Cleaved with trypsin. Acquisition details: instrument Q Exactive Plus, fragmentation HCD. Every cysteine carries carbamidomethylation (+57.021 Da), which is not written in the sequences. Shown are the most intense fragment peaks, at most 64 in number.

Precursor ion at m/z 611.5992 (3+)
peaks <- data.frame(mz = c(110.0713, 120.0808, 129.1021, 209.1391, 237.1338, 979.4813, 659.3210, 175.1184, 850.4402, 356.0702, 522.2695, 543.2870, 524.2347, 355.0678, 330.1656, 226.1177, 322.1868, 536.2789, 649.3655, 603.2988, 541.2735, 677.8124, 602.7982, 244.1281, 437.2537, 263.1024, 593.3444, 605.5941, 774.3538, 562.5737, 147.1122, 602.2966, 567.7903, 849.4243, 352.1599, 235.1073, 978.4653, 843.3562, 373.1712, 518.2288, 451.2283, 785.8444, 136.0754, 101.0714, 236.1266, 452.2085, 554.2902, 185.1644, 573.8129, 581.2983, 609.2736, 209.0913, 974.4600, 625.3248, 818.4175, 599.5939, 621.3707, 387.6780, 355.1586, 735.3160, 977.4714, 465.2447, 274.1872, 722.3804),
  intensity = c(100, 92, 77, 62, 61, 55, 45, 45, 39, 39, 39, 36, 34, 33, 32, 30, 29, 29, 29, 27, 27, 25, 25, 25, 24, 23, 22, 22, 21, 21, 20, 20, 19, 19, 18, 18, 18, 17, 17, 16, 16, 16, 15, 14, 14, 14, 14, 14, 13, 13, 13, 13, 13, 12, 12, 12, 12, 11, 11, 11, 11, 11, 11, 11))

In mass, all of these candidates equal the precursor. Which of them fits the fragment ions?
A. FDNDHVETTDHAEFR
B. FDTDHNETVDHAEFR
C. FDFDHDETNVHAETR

B, i.e. FDTDHNETVDHAEFR. How many b and y ions match? 12 for A, 16 for B and 4 for C.

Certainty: 0.99
Annotation:
110.0713,imm H
120.0808,imm F
175.1184,y1
226.1177,y3++
235.1073,a2
263.1024,b2
322.1868,y2
330.1656,y5++
352.1599,int VDH
387.6780,y6++
451.2283,y3
522.2695,y4
524.2347,y13+++
562.5737,y14+++
605.5941,precursor-H2O+++
609.2736,y10++
659.3210,y5
677.8124,y11++
735.3160,y12++
774.3538,y6
785.8444,y13++
843.3562,y14++
974.4600,y8